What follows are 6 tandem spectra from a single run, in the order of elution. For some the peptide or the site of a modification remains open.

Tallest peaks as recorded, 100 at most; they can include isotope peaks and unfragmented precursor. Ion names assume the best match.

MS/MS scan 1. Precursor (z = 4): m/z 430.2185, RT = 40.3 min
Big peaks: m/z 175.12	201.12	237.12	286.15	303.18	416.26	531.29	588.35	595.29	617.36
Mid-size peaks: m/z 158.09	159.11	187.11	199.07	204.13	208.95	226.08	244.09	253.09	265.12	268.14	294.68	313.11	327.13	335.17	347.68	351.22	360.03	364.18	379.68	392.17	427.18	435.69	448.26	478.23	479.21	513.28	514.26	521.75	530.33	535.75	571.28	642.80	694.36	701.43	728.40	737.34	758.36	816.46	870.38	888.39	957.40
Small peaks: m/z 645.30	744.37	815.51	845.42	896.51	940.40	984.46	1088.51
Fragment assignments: 175.12 -> y(1), 303.18 -> y(2), 416.26 -> y(3), 531.29 -> y(4), 244.09 -> b(2), 888.39 -> b(7), 1088.51 -> b(9), 158.09 -> y(1)-NH3, 286.15 -> y(2)-NH3, 514.26 -> y(4)-NH3, 226.08 -> b(2)-H2O, 327.13 -> b(3)-H2O, 870.38 -> b(7)-H2O, 435.69 -> b(7)-H2O++, 535.75 -> b(9)-H2O++, 642.80 -> b(11)-H2O++, 159.11 -> int(SV-CO), 187.11 -> int(SV), 201.12 -> int(IS), 237.12 -> int(TY-CO), 253.09 -> int(HD), 265.12 -> int(TY)
Candidate: ENTYKHDISVDIQR (very likely)

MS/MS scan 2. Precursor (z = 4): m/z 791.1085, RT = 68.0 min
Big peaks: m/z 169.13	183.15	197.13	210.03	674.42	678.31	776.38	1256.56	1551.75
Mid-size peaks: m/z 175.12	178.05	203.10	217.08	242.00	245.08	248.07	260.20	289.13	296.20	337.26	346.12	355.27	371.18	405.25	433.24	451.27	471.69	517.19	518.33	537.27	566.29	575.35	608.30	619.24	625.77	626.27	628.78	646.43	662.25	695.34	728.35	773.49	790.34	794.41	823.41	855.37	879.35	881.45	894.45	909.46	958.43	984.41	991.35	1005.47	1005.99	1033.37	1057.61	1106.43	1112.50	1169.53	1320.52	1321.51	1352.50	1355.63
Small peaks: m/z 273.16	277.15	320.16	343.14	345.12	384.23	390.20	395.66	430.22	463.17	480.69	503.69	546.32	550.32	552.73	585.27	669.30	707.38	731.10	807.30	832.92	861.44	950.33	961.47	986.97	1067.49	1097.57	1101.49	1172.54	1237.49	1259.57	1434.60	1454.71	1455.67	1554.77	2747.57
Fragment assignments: 175.12 -> y(1), 451.27 -> y(3), 566.29 -> y(4), 695.34 -> y(5), 855.37 -> y(6), 984.41 -> y(7), 1112.50 -> y(8), 1169.53 -> y(9), 585.27 -> y(9)++, 1256.56 -> y(10), 628.78 -> y(10)++, 1355.63 -> y(11), 678.31 -> y(11)++, 1454.71 -> y(12), 1551.75 -> y(13), 776.38 -> y(13)++, 832.92 -> y(14)++, 881.45 -> y(15)++, 961.47 -> y(16)++, 245.08 -> b(2), 662.25 -> b(5), 395.66 -> b(6)++, 950.33 -> b(7), 1237.49 -> b(10), 619.24 -> b(10)++, 669.30 -> y(11)-H2O++, 1033.37 -> b(8)-H2O, 517.19 -> b(8)-H2O++, 217.08 -> a(2), 169.13 -> int(PV-CO), 197.13 -> int(PV), 248.07 -> int(SC[Carbamidomethyl]), 273.16 -> int(SGK), 277.15 -> int(IY), 289.13 -> int(C[Carbamidomethyl]K), 296.20 -> int(PVV), 345.12 -> int(SC[Carbamidomethyl]P), 371.18 -> int(C[Carbamidomethyl]PI)
Candidate: DEC[Carbamidomethyl]KEQC[Carbamidomethyl]TVSC[Carbamidomethyl]PIPVVSGKEC[Carbamidomethyl]EDIYR picked at isotope +3 (near certain)

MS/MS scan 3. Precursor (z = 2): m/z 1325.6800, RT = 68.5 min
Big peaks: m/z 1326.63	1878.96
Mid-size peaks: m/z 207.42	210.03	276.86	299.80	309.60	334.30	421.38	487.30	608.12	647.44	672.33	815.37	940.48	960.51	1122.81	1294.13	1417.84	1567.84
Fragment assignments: 487.30 -> y(4), 960.51 -> y(9), 1878.96 -> y(18), 672.33 -> b(7)
Candidate: SGALTNQVPNTPASTHISVTGEQLAR picked at isotope +1 (toss-up)

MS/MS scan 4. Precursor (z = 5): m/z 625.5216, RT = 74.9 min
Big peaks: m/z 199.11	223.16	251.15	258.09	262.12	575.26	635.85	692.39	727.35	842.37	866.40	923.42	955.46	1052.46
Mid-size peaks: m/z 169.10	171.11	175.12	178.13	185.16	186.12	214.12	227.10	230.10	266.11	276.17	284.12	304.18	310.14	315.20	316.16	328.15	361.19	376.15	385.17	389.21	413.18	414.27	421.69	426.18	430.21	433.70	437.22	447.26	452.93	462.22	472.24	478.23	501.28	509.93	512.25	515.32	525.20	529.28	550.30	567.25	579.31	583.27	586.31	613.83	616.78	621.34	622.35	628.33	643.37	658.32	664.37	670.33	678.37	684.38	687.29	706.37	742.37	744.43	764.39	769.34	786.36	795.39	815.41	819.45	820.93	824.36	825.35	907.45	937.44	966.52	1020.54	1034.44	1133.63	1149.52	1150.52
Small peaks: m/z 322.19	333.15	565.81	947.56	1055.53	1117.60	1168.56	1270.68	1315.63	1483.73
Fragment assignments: 389.21 -> y(4), 670.33 -> y(7), 727.35 -> y(8), 842.37 -> y(9), 421.69 -> y(9)++, 955.46 -> y(10), 478.23 -> y(10)++, 1168.56 -> y(12), 1315.63 -> y(13), 658.32 -> y(13)++, 1483.73 -> y(15), 742.37 -> y(15)++, 251.15 -> b(2), 322.19 -> b(3), 437.22 -> b(4), 550.30 -> b(5), 621.34 -> b(6), 815.41 -> b(8), 579.31 -> b(11)++, 1270.68 -> b(12), 635.85 -> b(12)++, 692.39 -> b(13)++, 820.93 -> b(15)++, 824.36 -> y(9)-H2O, 825.35 -> y(9)-NH3, 413.18 -> y(9)-NH3++, 937.44 -> y(10)-H2O, 304.18 -> b(3)-H2O, 223.16 -> a(2), 316.16 -> int(PAF), 333.15 -> int(AFN), 361.19 -> int(FNV), 426.18 -> int(PC[Carbamidomethyl]PA), 430.21 -> int(PAFN), 529.28 -> int(PAFNV), 687.29 -> int(PC[Carbamidomethyl]PAFN)
Candidate: HIADLAGHKDVILPC[Carbamidomethyl]PAFNVIN[Deamidated]GGSHAGNK (near certain)

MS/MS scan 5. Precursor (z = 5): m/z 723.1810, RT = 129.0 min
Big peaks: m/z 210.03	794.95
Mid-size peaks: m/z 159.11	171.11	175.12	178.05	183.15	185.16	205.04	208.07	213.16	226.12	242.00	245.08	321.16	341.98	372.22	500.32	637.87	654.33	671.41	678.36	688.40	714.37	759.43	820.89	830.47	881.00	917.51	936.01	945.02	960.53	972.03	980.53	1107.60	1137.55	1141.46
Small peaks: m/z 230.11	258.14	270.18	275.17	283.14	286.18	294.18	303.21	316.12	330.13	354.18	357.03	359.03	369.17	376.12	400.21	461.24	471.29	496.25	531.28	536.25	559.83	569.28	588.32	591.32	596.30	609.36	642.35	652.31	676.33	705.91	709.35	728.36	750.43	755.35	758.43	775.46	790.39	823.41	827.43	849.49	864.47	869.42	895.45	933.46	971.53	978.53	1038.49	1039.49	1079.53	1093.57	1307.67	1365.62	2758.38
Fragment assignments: 175.12 -> y(1), 775.46 -> y(6), 559.83 -> y(9)++, 609.36 -> y(10)++, 637.87 -> y(11)++, 688.40 -> y(12)++, 759.43 -> y(14)++, 794.95 -> y(15)++, 830.47 -> y(16)++, 881.00 -> y(17)++, 945.02 -> y(19)++, 980.53 -> y(20)++, 171.11 -> b(2), 270.18 -> b(3), 461.24 -> b(9)++, 1079.53 -> b(11), 1307.67 -> b(13), 654.33 -> b(13)++, 758.43 -> y(6)-NH3, 750.43 -> y(14)-H2O++, 936.01 -> y(19)-H2O++, 971.53 -> y(20)-H2O++, 972.03 -> y(20)-NH3++, 1093.57 -> y(22)-H2O++, 531.28 -> b(11)-H2O++, 1038.49 -> b(22)-NH3++, 230.11 -> int(GAT), 258.14 -> int(AVS), 316.12 -> int(DEA), 330.13 -> int(DVD)
Candidate: VAVSEVAHQASLDVDEAGATAAAATGVVLMPLSFRR picked at isotope +2 (very likely)

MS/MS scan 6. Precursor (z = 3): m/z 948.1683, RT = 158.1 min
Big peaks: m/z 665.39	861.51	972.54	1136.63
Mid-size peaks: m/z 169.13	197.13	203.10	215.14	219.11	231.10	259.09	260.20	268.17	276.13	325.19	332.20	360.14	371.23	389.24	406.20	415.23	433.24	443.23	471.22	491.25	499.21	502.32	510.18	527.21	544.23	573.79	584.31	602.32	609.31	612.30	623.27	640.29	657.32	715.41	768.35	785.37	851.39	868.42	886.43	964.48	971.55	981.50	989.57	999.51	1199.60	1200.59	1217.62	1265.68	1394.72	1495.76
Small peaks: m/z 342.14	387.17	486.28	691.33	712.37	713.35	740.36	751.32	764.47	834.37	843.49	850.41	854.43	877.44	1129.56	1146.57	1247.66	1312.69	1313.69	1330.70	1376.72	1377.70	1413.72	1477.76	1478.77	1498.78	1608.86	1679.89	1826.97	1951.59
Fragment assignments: 260.20 -> y(2), 389.24 -> y(3), 544.23 -> b(5), 657.32 -> b(6), 785.37 -> b(7), 886.43 -> b(8), 999.51 -> b(9), 1146.57 -> b(10), 1217.62 -> b(11), 1330.70 -> b(12), 371.23 -> y(3)-H2O, 527.21 -> b(5)-NH3, 640.29 -> b(6)-NH3, 768.35 -> b(7)-NH3, 868.42 -> b(8)-H2O, 981.50 -> b(9)-H2O, 1129.56 -> b(10)-NH3, 1199.60 -> b(11)-H2O, 1200.59 -> b(11)-NH3, 1312.69 -> b(12)-H2O, 1313.69 -> b(12)-NH3, 1413.72 -> b(13)-H2O, 325.19 -> int(QPV), 332.20 -> int(IFA), 360.14 -> int(TEE), 433.24 -> int(TIFA)
Candidate: LSDNNIQTIFAITEEFQPVYKELK picked at isotope +2 (very likely)

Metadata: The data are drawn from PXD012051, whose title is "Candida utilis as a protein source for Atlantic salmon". Sample from Salmo salar. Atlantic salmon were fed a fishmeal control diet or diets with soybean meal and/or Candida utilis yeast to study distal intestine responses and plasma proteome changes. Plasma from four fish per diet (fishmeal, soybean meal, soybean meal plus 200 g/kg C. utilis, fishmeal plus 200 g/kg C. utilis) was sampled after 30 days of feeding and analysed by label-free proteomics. Experimental condition: material: blood plasma. Proteins were subjected to digestion with trypsin. Recorded on Q Exactive.